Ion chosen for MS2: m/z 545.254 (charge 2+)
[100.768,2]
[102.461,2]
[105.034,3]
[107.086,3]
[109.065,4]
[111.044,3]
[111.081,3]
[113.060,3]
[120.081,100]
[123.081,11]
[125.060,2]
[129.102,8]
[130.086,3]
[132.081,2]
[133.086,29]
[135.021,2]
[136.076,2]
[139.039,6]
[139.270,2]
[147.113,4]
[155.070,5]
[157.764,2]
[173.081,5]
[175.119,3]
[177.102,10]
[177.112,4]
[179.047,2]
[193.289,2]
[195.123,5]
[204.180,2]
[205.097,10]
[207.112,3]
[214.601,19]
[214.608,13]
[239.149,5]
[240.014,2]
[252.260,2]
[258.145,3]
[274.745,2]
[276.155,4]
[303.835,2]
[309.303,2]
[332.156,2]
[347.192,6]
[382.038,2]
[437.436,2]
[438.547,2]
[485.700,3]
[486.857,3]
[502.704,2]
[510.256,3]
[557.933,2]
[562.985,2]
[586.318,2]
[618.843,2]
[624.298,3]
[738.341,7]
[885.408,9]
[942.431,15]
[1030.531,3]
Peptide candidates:
1. FGFNNYAEK 99%
Modified residues: none; Elemental formula: C51H68N12O15; Explained intensity: 50%; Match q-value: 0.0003; Organism: Synechocystis sp.; Neutral mass: 1088.493 Da
Ion assignments:
[100.768,2] "none"
[102.461,2] "none"
[105.034,3] "none"
[107.086,3] "none"
[109.065,4] "none"
[111.044,3] "none"
[111.081,3] "none"
[113.060,3] "none"
[120.081,100] "imm F"
[123.081,11] "none"
[125.060,2] "none"
[129.102,8] "y1-H2O"
[130.086,3] "y1-NH3"
[132.081,2] "none"
[133.086,29] "none"
[135.021,2] "none"
[136.076,2] "imm Y"
[139.039,6] "none"
[139.270,2] "none"
[147.113,4] "y1"
[155.070,5] "none"
[157.764,2] "none"
[173.081,5] "none"
[175.119,3] "none"
[177.102,10] "a2"
[177.112,4] "none"
[179.047,2] "none"
[193.289,2] "none"
[195.123,5] "none"
[204.180,2] "none"
[205.097,10] "b2"
[207.112,3] "none"
[214.601,19] "none"
[214.608,13] "none"
[239.149,5] "none"
[240.014,2] "none"
[252.260,2] "none"
[258.145,3] "y2-H2O"
[274.745,2] "none"
[276.155,4] "y2"
[303.835,2] "none"
[309.303,2] "none"
[332.156,2] "none"
[347.192,6] "y3"
[382.038,2] "none"
[437.436,2] "none"
[438.547,2] "none"
[485.700,3] "none"
[486.857,3] "none"
[502.704,2] "none"
[510.256,3] "y4"
[557.933,2] "none"
[562.985,2] "none"
[586.318,2] "none"
[618.843,2] "none"
[624.298,3] "y5"
[738.341,7] "y6"
[885.408,9] "y7"
[942.431,15] "y8"
[1030.531,3] "none"

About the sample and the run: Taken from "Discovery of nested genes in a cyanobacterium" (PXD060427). The material is from Synechocystis sp. PCC 6803. Conditions of this sample: strain: PCC 6803 wild type; material: cells; genotype: wild type carrying rhamnose-inducible FLAG-tagged protein plasmid; medium: CD medium, high-density cultivation; time: 24 h after rhamnose induction; extract: anti-FLAG co-immunoprecipitation eluate. The proteins underwent trypsin digestion. Data were collected on Q Exactive HF. Processing: isotope clusters collapsed and converted to charge 1; other peaks left as measured.